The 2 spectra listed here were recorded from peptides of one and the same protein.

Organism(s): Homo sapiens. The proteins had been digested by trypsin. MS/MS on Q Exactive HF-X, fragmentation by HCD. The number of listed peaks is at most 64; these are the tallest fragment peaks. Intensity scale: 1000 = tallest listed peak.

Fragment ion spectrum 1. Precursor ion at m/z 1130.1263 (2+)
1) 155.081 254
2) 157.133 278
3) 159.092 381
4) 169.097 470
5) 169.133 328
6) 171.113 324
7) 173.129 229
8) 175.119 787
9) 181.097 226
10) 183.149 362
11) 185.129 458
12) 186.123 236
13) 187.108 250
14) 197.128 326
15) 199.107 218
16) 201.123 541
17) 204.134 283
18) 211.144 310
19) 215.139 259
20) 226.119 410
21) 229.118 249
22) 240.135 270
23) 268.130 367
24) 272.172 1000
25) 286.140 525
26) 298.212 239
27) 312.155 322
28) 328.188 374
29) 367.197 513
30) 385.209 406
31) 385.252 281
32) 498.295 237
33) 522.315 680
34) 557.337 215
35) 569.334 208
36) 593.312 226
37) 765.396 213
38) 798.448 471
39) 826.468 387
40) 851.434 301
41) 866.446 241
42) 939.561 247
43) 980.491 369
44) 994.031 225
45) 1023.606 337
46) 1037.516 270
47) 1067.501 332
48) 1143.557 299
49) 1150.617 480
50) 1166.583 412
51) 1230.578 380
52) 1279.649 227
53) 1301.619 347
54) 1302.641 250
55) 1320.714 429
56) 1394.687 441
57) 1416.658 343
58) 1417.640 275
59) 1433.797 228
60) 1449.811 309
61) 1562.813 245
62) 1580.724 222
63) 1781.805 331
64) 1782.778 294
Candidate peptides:
1. AVDVLAKEIGLLADEIEIYGK (prob. 0.99)
What each peak is:
b2: 171.113
y2-H2O: 186.123
y2-NH3: 187.108
y2: 204.134
b3-H2O: 268.130
b3: 286.140
int. LLA: 298.212
int. DVL: 328.188
y3: 367.197
b4: 385.209
b5: 498.295
b6: 569.334
b8: 826.468
b9: 939.561
y9: 1037.516
y10: 1150.617
y12: 1320.714
y13: 1433.797
y14: 1562.813
Probable co-eluting peptide: KSLIDMYSEVLDVLSDYDASYNTQDHLPR, 3+, precursor 1129.87. Ions: y1 175.119, y2 272.172, y4 522.315, b7 851.434, y7 866.446, y8 980.491, y9 1143.557, b10 1166.583, y11 1301.619, b12 1394.687, y12 1416.658

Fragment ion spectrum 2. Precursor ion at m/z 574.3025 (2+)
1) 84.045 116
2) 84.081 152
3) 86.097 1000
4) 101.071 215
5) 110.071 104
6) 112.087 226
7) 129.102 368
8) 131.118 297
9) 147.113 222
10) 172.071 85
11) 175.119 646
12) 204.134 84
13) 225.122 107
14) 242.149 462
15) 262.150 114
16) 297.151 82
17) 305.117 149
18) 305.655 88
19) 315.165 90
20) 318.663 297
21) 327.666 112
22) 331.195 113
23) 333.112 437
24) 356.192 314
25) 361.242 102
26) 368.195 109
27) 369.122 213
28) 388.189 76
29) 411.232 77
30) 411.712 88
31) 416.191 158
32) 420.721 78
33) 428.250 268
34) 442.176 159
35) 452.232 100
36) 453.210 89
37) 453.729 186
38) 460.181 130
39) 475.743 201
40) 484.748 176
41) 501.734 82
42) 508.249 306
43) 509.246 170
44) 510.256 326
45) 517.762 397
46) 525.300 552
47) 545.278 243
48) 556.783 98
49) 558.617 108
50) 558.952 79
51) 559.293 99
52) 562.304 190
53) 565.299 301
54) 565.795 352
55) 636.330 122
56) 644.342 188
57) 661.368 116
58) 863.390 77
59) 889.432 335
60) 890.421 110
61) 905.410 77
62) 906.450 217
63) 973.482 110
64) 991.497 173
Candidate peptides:
1. IQNMVSSGRR (prob. 0.99)
What each peak is:
Q-NH3 immonium: 84.045
L/I immonium: 86.097
Q immonium: 101.071
R-NH3 immonium: 112.087
y1: 175.119
b2-NH3: 225.122
b2: 242.149
y6^2+: 331.195
b3: 356.192
y8^2+: 453.729
y9-NH3^2+: 509.246
y9^2+: 517.762
y5-NH3: 545.278
y5: 562.304
prec-H2O^2+: 565.299
prec-NH3^2+: 565.795
y6-NH3: 644.342
y6: 661.368
y8-NH3: 889.432
y8: 906.450
b9: 973.482

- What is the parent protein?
  Monofunctional C1-tetrahydrofolate synthase, mitochondrial (MTHFD1L, Q6UB35).

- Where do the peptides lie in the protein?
  IQNMVSSGRR (327-336), AVDVLAKEIGLLADEIEIYGK (373-393).

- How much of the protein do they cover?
  31 of 978 residues covered (3%).